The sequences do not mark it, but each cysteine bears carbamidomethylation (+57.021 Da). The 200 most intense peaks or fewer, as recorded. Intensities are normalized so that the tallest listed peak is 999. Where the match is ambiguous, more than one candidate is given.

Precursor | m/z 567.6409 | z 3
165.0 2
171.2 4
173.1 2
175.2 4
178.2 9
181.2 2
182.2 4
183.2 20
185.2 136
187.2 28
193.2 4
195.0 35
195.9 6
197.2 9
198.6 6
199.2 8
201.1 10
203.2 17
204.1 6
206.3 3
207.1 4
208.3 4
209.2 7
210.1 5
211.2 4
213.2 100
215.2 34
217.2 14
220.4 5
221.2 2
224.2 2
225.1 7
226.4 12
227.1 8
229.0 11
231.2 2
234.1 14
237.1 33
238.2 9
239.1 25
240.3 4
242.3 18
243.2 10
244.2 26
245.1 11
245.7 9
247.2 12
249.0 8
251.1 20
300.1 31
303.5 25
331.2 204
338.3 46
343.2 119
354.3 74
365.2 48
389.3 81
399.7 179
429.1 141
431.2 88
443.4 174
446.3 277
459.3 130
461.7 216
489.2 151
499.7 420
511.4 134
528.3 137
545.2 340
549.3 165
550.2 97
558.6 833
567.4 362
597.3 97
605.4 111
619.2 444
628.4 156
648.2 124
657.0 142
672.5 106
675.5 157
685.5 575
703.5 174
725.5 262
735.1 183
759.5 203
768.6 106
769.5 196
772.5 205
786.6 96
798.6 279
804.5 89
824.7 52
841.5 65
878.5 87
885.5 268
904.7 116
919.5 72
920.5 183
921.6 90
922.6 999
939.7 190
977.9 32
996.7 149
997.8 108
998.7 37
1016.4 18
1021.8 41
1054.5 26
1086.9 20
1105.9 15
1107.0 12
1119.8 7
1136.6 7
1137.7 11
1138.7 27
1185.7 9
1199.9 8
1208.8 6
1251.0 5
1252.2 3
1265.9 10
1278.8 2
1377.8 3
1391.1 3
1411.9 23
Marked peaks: 185.2 -> y1, 239.1 -> b3-H2O, 389.3 -> y3, 443.4 -> b8++, 446.3 -> y4, 499.7 -> b9++, 528.3 -> b10++ or y5-NH3, 545.2 -> y5, 597.3 -> y11++, 628.4 -> b12++ or y6-H2O, 657.0 -> b13++, 685.5 -> b14++, 703.5 -> y7, 772.5 -> b7, 798.6 -> y8-H2O, 885.5 -> b8, 998.7 -> b9, 1138.7 -> b11-H2O
ID: AANK[Label:13C(6)15N(2)]DTYILGTVGGFR[Label:13C(6)15N(4)]
How sure: confident, 99%
Mods: a heavy SILAC label on K4 and a heavy SILAC label on R16 | Chemical formula: C63[13C]12H119N15[15N]6O23 | Calculated mass: 1699.9012 Da | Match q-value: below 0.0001 | Source protein: 5-methyltetrahydrofolate-homocysteine methyltransferase (metH, A0A0H3KAS5) | Measured neutral mass: 1699.901 Da

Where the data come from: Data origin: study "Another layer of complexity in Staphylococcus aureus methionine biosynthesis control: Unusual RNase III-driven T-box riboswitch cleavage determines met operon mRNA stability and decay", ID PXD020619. Sample from Staphylococcus aureus subsp. aureus str. Newman. Conditions of this sample: strain: Newman; material: cells; medium: chemically defined medium without methionine; treatment: methionine addition after methionine deprivation; dose: 10 mM methionine. Cleavage enzyme: trypsin. Fragment tolerance: 0.5 m/z.